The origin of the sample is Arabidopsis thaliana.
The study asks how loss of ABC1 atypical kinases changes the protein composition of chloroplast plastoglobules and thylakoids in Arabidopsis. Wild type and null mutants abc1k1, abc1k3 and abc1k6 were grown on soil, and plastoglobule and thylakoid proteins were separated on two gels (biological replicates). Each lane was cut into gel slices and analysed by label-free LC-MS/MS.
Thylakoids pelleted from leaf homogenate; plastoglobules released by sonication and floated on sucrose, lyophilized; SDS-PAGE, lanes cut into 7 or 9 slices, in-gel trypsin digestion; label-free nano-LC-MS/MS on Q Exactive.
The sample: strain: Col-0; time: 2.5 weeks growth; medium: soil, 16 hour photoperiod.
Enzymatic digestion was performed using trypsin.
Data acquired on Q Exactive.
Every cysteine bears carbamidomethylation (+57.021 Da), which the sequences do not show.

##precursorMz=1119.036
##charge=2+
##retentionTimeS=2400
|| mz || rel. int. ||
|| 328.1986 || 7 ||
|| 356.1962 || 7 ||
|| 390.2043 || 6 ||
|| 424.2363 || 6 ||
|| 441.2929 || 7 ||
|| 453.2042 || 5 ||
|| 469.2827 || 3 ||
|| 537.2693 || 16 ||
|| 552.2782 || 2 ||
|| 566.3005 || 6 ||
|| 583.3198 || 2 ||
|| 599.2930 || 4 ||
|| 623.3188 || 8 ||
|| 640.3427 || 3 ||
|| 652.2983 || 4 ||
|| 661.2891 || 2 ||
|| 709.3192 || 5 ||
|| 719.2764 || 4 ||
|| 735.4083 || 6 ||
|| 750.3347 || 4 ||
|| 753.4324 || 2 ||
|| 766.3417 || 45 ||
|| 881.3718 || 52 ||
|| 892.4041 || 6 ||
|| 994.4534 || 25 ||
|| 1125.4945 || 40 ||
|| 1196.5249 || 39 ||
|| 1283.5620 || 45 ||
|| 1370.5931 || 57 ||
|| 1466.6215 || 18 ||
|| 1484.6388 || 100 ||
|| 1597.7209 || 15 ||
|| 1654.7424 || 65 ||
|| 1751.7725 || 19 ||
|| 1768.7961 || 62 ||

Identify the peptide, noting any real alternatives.
GLAGGLNGLNSSAMIDGGDFDGAK (99%)

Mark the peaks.
1484.6388 (y15); 1654.7424 (y17); 1768.7961 (y18); 1370.5931 (y14); 881.3718 (y9); 766.3417 (y8); 1283.5620 (y13); 1125.4945 (y11); 1196.5249 (y12); 994.4534 (y10); 1751.7725 (y18-NH3); 1466.6215 (y15-H2O); 537.2693 (y5); 1597.7209 (y16); 623.3188 (b8-NH3); 356.1962 (b5); 328.1986 (a5); 390.2043 (y4); 735.4083 (b9-H2O); 566.3005 (b7-NH3); 709.3192 (y7); 652.2983 (y6); 640.3427 (b8); 469.2827 (b6); 753.4324 (b9); 583.3198 (b7)

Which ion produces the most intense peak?
m/z: 1484.6388 | Ion: y15 | Description: the last 15 residues (NSSAMIDGGDFDGAK), charge 1+